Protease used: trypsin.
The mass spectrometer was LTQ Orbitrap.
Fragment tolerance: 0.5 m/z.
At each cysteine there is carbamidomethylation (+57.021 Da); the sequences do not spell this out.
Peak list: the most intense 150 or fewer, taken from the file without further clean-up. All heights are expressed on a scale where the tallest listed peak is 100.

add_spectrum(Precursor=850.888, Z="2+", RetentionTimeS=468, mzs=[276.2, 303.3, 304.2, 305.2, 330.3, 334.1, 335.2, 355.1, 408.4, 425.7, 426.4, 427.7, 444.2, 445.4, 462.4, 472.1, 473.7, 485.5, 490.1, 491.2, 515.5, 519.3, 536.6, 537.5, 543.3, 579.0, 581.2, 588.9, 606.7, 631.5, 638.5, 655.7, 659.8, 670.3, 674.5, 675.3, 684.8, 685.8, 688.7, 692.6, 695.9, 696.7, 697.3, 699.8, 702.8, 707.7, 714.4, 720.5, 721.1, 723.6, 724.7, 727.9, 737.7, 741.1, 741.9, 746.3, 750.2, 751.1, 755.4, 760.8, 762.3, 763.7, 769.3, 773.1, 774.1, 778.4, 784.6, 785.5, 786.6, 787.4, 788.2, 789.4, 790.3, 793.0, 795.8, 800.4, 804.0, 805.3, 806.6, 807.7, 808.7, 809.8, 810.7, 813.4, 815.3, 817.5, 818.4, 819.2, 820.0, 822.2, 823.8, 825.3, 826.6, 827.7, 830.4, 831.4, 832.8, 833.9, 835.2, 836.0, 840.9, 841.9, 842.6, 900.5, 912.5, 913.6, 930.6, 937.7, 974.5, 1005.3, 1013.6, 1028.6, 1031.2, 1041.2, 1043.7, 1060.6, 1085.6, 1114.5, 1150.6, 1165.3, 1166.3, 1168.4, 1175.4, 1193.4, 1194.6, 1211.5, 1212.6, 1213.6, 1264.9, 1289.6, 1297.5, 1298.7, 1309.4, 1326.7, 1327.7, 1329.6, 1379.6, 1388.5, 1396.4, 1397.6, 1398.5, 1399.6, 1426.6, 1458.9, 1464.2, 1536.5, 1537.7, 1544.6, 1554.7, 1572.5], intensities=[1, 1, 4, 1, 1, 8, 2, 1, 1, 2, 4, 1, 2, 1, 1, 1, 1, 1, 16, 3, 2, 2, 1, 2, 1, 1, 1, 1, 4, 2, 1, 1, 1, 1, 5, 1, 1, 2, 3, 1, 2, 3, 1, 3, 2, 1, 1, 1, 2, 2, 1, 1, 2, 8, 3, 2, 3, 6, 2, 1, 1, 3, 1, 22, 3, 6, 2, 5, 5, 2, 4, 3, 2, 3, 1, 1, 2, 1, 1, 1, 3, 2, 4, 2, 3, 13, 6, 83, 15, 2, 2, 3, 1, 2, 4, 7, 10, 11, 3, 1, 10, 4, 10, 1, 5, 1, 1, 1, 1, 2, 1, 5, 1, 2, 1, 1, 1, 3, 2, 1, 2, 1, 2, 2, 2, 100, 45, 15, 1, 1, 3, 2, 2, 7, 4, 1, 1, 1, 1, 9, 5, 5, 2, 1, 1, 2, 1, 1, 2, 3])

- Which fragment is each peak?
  {"825.3": "y6", "912.5": "y7", "1114.5": "y9", "1211.5": "y10", "1326.7": "y11", "1397.6": "y12", "773.1": "y13²⁺", "304.2": "b3", "490.1": "b5", "789.4": "b8", "1005.3": "b10", "1297.5": "b12", "1554.7": "b14", "1193.4": "y10-H2O", "842.6": "p-NH3²⁺", "491.2": "b5 isotope", "913.6": "y7 isotope", "1194.6": "y10-H2O isotope", "1212.6": "y10 isotope", "1298.7": "b12 isotope", "1327.7": "y11 isotope", "1398.5": "y12 isotope"}

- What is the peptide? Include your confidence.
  {"GVM[Oxidation]ADPTTSEYEKEK": "firm"}

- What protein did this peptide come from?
  Heat shock protein 60 (Antigen HIS-62) (LEL_02985, A0A168IP84, Akanthomyces lecanii), residues 383 to 397.

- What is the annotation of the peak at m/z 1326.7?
  m/z 1326.7 is y11: the last 11 residues (DPTTSEYEKEK), charge 1+.

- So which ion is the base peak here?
  m/z: 1211.5 | Ion: y10 | Description: the last 10 residues (PTTSEYEKEK), charge 1+